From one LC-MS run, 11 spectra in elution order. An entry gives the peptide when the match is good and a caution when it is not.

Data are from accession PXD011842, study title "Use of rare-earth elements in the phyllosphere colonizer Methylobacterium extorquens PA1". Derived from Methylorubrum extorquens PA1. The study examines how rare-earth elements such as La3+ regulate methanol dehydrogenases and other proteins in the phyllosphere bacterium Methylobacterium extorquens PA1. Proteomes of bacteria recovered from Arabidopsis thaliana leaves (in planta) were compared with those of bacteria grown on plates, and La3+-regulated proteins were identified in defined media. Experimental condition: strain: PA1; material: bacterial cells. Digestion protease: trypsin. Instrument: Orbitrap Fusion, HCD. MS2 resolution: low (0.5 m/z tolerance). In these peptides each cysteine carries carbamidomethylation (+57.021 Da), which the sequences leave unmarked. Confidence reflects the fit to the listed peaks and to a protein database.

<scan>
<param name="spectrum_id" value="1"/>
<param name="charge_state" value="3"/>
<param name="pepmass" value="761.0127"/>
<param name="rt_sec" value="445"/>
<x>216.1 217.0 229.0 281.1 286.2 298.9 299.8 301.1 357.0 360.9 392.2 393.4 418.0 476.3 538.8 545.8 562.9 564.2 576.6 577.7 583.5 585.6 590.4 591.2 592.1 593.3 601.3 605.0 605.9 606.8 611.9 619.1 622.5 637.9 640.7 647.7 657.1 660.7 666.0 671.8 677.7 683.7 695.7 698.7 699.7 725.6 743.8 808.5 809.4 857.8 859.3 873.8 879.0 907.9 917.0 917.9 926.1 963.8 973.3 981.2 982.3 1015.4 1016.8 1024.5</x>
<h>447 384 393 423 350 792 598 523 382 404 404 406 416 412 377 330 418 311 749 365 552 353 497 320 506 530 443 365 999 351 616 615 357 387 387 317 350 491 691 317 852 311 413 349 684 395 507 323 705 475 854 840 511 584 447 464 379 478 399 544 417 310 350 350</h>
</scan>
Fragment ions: b2 = 229.0, b3 = 357.0, b5 = 593.3, b7 = 808.5, b15 2+ = 809.4, b17 2+ = 917.0, b18 2+ = 981.2, b19 2+ = 1024.5
Candidate sequences:
* VEQVHSQSQSQGHGQQSQSQS (likely, 70%)

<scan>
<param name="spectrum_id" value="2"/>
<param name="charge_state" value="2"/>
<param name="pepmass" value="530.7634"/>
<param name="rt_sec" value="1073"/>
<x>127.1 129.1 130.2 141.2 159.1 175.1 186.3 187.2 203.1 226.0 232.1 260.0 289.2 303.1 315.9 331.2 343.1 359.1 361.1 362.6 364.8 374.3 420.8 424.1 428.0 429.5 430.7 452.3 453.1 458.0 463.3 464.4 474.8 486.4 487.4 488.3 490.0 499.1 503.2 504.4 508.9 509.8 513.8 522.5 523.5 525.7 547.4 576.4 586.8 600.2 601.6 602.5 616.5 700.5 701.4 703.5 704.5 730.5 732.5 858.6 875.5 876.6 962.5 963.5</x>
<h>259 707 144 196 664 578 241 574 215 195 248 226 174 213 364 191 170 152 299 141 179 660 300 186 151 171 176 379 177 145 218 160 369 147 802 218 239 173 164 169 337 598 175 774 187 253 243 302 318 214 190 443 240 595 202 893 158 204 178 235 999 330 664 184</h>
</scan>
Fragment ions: y2 = 232.1, y3 = 361.1, y5 = 602.5, y6 = 730.5, y7 = 858.6, b2 = 203.1, b3 = 331.2, b6 = 700.5, y3-H2O = 343.1, a3 = 303.1, y1 or a2 = 175.1, b6 13C = 701.4
Candidate sequences:
* AMQQQIEGR (probable, 90%)
Modified residues: none | Chemical formula: C42H73N15O15S | Calculated mass: 1059.5131 Da | Precursor error: -0.8 ppm | Intensity explained: 18%

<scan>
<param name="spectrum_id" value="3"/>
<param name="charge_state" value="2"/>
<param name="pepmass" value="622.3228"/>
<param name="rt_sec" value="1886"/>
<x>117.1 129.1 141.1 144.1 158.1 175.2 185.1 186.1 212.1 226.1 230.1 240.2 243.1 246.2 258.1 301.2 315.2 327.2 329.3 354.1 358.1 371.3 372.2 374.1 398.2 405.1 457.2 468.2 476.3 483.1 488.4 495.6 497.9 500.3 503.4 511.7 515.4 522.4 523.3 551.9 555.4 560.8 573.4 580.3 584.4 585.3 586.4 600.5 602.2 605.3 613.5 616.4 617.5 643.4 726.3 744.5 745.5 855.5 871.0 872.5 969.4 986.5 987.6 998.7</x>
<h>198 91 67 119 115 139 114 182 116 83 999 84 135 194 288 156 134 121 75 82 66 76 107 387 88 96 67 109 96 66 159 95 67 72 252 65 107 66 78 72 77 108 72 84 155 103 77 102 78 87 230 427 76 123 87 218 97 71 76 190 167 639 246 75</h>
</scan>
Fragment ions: y1 = 175.2, y2 = 246.2, y3 = 374.1, y8 = 872.5, b2 = 186.1, b3 = 301.2, b4 = 372.2, b7 = 643.4, y5-NH3 = 584.4, y8-NH3 = 855.5, b4-H2O = 354.1, a2 or y1-NH3 = 158.1, p-H2O 2+ = 613.5
Candidate sequences:
* NADASALNIQAR (probable, 90%)
Modified residues: none | Chemical formula: C50H86N18O19 | Calculated mass: 1242.6317 Da | Precursor error: -0.5 ppm | Intensity explained: 23%

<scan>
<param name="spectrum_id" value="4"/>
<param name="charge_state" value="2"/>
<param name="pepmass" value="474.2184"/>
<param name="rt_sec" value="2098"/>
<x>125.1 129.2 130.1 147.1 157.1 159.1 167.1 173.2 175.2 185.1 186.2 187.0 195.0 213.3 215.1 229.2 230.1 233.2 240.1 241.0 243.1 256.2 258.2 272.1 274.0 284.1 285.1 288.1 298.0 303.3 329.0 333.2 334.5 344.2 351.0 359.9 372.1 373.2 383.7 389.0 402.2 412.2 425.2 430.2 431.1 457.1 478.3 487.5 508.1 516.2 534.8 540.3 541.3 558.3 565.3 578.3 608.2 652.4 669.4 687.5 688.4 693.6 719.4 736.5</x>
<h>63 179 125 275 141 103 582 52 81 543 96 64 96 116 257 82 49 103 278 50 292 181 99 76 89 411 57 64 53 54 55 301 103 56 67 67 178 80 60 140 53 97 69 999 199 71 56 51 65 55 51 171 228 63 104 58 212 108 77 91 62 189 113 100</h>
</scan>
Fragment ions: y1 = 147.1, y2 = 333.2, y3 = 430.2, y4 = 558.3, y5 = 687.5, y5 2+ = 344.2, y1-H2O = 129.2, y3-H2O = 412.2, y4-NH3 = 541.3, y5-H2O = 669.4, b2-H2O = 243.1, b3-H2O = 372.1, a2 = 233.2, imm(W) = 159.1, y3 13C = 431.1
Candidate sequences:
* EMEQPWK (probable, 95%)
Modified residues: none | Chemical formula: C42H62N10O13S | Calculated mass: 946.4219 Da | Precursor error: +0.4 ppm | Intensity explained: 35%

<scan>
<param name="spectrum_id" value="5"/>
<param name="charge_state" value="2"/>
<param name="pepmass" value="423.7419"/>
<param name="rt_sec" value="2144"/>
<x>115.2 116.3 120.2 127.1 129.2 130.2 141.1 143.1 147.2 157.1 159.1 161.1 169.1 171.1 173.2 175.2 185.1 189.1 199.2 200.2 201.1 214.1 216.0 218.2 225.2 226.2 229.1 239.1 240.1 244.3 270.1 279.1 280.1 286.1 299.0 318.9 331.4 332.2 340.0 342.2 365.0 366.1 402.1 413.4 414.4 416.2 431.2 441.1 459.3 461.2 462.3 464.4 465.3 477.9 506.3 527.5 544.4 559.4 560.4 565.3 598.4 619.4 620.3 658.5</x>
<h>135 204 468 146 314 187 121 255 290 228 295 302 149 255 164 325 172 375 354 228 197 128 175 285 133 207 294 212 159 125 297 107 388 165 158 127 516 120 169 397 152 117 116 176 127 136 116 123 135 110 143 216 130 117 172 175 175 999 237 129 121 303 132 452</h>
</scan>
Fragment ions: y1 = 147.2, y2 = 218.2, y3 = 331.4, y4 = 462.3, y5 = 559.4, y5 2+ = 280.1, y6 = 658.5, b2 = 189.1, y1-H2O = 129.2, b2-H2O = 171.1, b3-H2O = 270.1, a2 = 161.1, y5 13C = 560.4
Candidate sequences:
* STVPMLAK (probable, 95%)
Modified residues: none | Chemical formula: C37H67N9O11S | Calculated mass: 845.4681 Da | Precursor error: +1.4 ppm | Intensity explained: 34%

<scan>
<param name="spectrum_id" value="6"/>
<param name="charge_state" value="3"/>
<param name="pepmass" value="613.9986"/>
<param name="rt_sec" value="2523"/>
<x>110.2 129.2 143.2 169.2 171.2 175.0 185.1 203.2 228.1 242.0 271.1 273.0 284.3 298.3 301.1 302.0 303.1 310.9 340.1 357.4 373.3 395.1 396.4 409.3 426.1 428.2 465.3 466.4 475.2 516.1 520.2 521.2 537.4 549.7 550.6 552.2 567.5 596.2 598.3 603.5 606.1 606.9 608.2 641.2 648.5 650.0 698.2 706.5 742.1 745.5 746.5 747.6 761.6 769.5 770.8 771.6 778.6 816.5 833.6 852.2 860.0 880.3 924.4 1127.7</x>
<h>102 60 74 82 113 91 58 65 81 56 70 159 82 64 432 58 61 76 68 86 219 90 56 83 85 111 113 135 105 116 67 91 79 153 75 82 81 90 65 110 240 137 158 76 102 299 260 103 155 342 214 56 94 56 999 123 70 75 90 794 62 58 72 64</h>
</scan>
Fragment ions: y1 = 175.0, y4 = 428.2, y11 2+ = 549.7, y13 2+ = 650.0, y14 2+ = 706.5, y16 2+ = 770.8, y17 2+ = 852.2, b2 = 301.1, b17 2+ = 833.6, y16-H2O 2+ = 761.6, b3-H2O = 340.1, a2 = 273.0, y15 2+ or b7 = 742.1, p-H2O 3+ = 608.2
Candidate sequences:
* HYGALAESGGLSLRPGVR (likely, 80%)

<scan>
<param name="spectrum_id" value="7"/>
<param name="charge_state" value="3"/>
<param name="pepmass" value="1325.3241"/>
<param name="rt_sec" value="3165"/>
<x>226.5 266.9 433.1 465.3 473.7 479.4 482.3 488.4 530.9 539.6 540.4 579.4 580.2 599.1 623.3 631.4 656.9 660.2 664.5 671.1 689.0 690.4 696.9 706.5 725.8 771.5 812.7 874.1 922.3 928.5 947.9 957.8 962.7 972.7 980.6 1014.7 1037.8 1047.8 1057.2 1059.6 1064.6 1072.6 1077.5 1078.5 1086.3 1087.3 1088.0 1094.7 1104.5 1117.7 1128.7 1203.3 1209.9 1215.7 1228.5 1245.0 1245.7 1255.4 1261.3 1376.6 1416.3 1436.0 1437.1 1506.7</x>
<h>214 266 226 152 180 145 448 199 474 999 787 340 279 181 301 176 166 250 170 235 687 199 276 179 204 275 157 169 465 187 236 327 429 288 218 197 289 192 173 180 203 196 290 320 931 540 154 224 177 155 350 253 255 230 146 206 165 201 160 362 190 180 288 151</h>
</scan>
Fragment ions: -
Candidate sequences: not identified

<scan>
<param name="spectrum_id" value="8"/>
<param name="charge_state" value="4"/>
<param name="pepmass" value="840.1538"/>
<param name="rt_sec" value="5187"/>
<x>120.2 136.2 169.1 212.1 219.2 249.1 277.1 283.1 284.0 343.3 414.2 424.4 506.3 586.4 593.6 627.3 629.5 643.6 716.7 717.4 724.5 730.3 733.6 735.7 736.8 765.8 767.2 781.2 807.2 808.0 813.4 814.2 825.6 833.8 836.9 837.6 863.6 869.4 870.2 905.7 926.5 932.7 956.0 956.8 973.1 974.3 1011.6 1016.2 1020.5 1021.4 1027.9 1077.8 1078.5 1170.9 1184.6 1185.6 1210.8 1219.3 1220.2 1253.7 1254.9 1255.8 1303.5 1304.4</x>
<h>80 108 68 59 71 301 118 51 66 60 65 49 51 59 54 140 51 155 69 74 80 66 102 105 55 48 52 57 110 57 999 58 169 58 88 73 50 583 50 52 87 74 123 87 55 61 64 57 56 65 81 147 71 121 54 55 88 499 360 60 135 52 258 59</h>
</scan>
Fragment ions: -
Candidate sequences: unidentified

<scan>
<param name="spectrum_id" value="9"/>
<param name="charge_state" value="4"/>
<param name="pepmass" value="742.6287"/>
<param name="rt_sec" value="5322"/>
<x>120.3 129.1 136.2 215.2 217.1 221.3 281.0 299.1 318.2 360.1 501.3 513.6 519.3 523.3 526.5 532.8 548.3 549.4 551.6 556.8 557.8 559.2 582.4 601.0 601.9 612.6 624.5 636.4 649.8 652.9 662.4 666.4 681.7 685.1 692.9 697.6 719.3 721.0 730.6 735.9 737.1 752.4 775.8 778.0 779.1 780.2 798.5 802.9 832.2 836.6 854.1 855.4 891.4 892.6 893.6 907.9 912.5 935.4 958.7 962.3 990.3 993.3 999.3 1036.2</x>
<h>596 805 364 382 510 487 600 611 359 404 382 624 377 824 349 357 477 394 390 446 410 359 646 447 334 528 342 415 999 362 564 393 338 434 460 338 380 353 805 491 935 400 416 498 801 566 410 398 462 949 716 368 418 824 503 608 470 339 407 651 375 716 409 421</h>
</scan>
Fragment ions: y3 = 360.1, y4 = 523.3, y5 = 636.4, y7 = 836.6, y14 2+ = 855.4, y16 2+ = 962.3, b17 2+ = 993.3, a2 = 221.3, imm(F) = 120.3, imm(Y) = 136.2
Candidate sequences:
* TFKPEQQDALTETFGKYFVTLYANR (probable, 85%)
Modified residues: none | Chemical formula: C137H203N33O41 | Calculated mass: 2966.4814 Da | Precursor error: +1.4 ppm | Intensity explained: 18%

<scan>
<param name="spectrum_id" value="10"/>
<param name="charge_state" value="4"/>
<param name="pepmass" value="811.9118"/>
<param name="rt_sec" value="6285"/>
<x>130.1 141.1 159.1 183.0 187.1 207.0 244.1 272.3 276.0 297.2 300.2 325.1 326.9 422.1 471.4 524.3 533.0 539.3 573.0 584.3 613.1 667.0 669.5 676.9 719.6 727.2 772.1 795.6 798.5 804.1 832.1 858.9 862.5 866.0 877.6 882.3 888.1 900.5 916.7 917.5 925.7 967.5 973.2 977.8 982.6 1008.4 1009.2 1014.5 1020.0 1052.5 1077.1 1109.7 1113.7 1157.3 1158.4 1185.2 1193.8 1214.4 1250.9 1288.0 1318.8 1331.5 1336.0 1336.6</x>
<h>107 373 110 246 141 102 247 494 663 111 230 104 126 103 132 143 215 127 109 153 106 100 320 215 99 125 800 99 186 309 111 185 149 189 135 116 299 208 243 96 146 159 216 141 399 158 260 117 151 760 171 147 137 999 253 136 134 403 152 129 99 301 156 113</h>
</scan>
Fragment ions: y2 = 276.0, y8 2+ = 533.0, y14 2+ = 866.0, y15 2+ = 916.7, y16 2+ = 973.2, y17 2+ = 1008.4, y20 2+ = 1157.3, y20 3+ = 772.1, y21 2+ = 1214.4, y22 2+ = 1288.0, y22 3+ = 858.9, y23 2+ = 1331.5, y23 3+ = 888.1, y24 3+ = 925.7, y26 3+ = 982.6, b2 = 300.2, b4 = 471.4, b5 = 584.3, a2 = 272.3, imm(W) = 159.1
Candidate sequences:
* LWGNLSFNPISALTHATLEDICRFPDTR (probable, 90%)
Modified residues: only the fixed ones | Chemical formula: C145H222N40O43S | Calculated mass: 3243.6135 Da | Precursor error: +1.4 ppm | Intensity explained: 46%

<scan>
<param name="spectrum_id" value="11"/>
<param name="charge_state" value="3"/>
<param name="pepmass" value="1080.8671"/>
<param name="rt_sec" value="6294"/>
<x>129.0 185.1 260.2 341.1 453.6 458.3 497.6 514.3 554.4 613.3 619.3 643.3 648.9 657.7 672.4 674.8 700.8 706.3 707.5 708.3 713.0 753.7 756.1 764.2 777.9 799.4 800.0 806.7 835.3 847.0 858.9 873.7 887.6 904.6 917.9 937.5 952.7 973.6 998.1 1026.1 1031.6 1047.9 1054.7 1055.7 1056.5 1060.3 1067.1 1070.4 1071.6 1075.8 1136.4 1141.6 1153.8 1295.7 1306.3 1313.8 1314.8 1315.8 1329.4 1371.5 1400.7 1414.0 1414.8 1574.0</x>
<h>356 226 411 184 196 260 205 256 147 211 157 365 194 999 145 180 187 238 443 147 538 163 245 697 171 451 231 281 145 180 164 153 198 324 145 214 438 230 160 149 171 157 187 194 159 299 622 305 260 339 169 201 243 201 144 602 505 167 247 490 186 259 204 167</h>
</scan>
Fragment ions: -
Candidate sequences: unknown